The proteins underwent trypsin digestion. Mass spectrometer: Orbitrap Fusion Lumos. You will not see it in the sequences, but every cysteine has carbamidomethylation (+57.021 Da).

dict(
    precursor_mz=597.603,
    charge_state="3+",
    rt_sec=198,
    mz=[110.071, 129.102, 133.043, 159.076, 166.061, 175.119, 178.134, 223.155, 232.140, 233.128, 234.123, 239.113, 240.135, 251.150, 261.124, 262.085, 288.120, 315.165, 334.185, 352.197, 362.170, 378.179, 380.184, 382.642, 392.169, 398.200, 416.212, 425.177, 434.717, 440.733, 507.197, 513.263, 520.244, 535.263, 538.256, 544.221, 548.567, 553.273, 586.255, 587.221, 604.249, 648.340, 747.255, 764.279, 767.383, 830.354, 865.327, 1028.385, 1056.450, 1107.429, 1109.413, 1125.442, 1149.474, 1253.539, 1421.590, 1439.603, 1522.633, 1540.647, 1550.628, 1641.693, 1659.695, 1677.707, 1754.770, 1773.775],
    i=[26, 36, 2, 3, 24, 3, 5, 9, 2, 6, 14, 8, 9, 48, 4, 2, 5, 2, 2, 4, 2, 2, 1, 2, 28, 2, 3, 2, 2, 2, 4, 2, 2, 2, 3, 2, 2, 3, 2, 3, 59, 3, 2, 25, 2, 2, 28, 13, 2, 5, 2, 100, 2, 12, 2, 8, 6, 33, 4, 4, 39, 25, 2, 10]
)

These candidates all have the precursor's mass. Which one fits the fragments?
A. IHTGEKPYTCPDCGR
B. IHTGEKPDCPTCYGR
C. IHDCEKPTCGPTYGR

Pick A, IHTGEKPYTCPDCGR.

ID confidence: very strong, 99%
Ion assignments:
m/z 1125.442: y9
m/z 604.249: y5
m/z 251.150: b2
m/z 1659.695: y14-H2O
m/z 1540.647: y13
m/z 865.327: y7
m/z 392.169: y3
m/z 110.071: imm(H)
m/z 764.279: y6
m/z 1677.707: y14
m/z 1028.385: y8
m/z 1253.539: y10
m/z 223.155: a2
m/z 239.113: internal HT
m/z 1439.603: y12
m/z 233.128: internal PY-CO
m/z 1522.633: y13-H2O
m/z 1107.429: y9-H2O
m/z 288.120: internal TGE
m/z 352.197: b3
m/z 507.197: y4
m/z 261.124: internal PY
m/z 159.076: internal TG
m/z 587.221: y5-NH3
m/z 175.119: y1
m/z 416.212: internal TGEK
m/z 538.256: b5
m/z 648.340: b6-H2O
m/z 133.043: imm(C(cam))
m/z 382.642: y6 2+
m/z 362.170: internal PYT
m/z 830.354: y14-H2O 2+
m/z 425.177: internal HTGE
m/z 262.085: internal TC
m/z 334.185: b3-H2O
m/z 1421.590: y12-H2O
m/z 747.255: y6-NH3
m/z 232.140: y2
m/z 315.165: internal GEK